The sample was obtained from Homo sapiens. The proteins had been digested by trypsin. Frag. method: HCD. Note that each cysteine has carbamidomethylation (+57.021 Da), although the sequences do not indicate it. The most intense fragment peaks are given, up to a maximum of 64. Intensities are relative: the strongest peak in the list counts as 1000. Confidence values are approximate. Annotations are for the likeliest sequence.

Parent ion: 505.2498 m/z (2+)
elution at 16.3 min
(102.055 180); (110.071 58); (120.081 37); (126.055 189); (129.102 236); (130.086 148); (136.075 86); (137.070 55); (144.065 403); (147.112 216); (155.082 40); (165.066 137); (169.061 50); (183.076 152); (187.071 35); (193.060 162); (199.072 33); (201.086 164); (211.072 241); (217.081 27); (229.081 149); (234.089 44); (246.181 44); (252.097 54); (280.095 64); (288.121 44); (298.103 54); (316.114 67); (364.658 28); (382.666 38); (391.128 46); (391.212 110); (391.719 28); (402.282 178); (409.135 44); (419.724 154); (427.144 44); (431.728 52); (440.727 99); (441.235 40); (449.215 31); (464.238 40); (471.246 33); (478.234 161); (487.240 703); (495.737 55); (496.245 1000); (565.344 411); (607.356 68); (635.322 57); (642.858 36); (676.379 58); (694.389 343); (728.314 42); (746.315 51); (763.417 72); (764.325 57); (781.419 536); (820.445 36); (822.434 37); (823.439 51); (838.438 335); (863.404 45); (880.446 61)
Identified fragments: 147.112 [y1], 246.181 [y2], 402.282 [y3], 565.344 [y4], 694.389 [y5], 781.419 [y6], 391.212 [y6^2+], 838.438 [y7], 419.724 [y7^2+], 229.081 [b2], 316.114 [b3], 764.325 [b6], 382.666 [b6^2+], 129.102 [y1-18], 130.086 [y1-17], 676.379 [y5-18], 763.417 [y6-18], 211.072 [b2-18], 298.103 [b3-18], 427.144 [b4-18], 746.315 [b6-18], 144.065 [a1], 201.086 [a2], 288.121 [a3], 496.245 [precursor-18^2+], 199.072 [int. SE-18], 217.081 [int. SE], 449.215 [int. EYR], 102.055 [imm. E], 136.075 [imm. Y]
Match: [+42.0106]-EGSEYRVK [almost certain, 99%]
PTMs: acetylation on the N-terminus
Elemental formula: C43H68N12O16
Precursor mass error: -2.6 ppm
Bonds covered: 7 of 7
Protein's organism: Homo sapiens
Measured neutral mass: 1008.485 Da